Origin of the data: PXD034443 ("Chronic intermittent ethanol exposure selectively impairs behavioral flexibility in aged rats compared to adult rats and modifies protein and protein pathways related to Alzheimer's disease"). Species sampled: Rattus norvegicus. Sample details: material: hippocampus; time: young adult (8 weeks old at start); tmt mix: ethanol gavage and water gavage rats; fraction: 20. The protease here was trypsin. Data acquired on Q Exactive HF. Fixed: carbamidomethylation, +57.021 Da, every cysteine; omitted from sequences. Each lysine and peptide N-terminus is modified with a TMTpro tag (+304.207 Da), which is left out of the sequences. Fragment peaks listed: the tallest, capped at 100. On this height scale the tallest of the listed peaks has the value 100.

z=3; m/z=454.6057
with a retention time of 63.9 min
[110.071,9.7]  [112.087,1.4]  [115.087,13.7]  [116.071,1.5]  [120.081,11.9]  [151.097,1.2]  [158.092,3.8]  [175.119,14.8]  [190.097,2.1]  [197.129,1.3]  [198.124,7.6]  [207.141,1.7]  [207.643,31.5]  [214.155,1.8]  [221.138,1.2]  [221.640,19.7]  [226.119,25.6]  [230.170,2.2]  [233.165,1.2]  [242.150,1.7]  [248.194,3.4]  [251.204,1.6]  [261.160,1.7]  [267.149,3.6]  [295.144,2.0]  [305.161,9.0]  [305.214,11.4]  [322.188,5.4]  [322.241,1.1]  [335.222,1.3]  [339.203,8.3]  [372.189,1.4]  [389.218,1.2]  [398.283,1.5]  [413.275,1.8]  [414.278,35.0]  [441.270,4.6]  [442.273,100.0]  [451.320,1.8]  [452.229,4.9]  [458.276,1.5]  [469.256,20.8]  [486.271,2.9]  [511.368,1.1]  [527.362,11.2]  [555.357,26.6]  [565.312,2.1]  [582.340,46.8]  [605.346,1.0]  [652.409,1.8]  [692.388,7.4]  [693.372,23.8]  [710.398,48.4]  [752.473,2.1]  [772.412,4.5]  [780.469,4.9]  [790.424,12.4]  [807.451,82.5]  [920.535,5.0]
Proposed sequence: HLPQIFFR (99%)
Molecular formula: C60[13C]7H101N15[15N]2O13
Monoisotopic mass: 1360.7940 Da
Precursor error: +0.9 ppm
Bonds covered: 7 of 7
Neutral mass: 1360.795 Da
Residues whose order the peaks leave open: none
Ion assignments: 442.273 (b1) | 807.451 (y6) | 710.398 (y5) | 582.340 (y4) | 414.278 (a1) | 555.357 (b2) | 226.119 (internal-PQ) | 693.372 (y5-NH3) | 469.256 (y3) | 221.640 (b1++) | 175.119 (y1) | 790.424 (y6-NH3) | 120.081 (Imm-F) | 305.214 (tag ion) | 527.362 (a2) | 110.071 (Imm-H) | 305.161 (y2-NH3) | 339.203 (internal-LPQ) | 198.124 (internal-PQ-CO) | 322.188 (y2) | 920.535 (y7) | 780.469 (b4) | 452.229 (y3-NH3) | 158.092 (y1-NH3) | 267.149 (internal-FF-CO) | 486.271 (internal-PQIF) | 565.312 (y4-NH3) | 752.473 (a4) | 295.144 (internal-FF) | 214.155 (internal-QI-CO) | 652.409 (b3) | 242.150 (internal-QI) | 261.160 (internal-IF) | 112.087 (Imm-R-NH3) | 233.165 (internal-IF-CO) | 389.218 (internal-QIF)